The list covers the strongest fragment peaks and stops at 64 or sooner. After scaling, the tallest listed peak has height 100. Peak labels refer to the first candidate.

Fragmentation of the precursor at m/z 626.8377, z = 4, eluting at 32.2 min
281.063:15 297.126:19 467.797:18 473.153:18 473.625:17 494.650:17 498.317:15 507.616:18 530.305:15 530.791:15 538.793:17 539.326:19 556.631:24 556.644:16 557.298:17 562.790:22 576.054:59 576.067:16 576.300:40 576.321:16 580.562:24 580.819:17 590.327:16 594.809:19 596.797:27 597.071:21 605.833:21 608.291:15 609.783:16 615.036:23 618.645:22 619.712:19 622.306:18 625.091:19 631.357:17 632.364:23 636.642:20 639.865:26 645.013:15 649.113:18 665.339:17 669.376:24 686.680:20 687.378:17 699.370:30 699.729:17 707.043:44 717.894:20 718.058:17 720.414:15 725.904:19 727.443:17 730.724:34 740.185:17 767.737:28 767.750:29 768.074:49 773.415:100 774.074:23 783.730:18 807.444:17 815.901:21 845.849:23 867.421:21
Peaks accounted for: 297.13 = y2 +FM | 867.42 = y7 | 590.33 = y10^2+ +AIK | 639.87 = y11^2+ +V | 556.63 = y14^3+ +PYE | 645.01 = y16^3+ +KH | 707.04 = y18^3+ +SV | 730.72 = y19^3+ +A | 773.42 = y20^3+ +Q | 631.36 = y11-17^2+
Peptide candidates: {"SVQASVKHPYEVAIKEEAKLFM": 0.90}
Elemental formula: C114H182N28O33S | Protein's organism: Mus musculus | Observed mass: 2503.322 Da

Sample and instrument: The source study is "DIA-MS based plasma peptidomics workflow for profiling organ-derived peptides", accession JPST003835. Organism(s): Mus musculus. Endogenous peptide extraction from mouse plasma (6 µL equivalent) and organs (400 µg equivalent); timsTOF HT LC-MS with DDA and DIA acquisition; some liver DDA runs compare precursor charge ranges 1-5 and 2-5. Experimental condition: material: liver; extract: endogenous peptide extract. Measurement was carried out with no protease digestion. Spectra were acquired on timsTOF HT.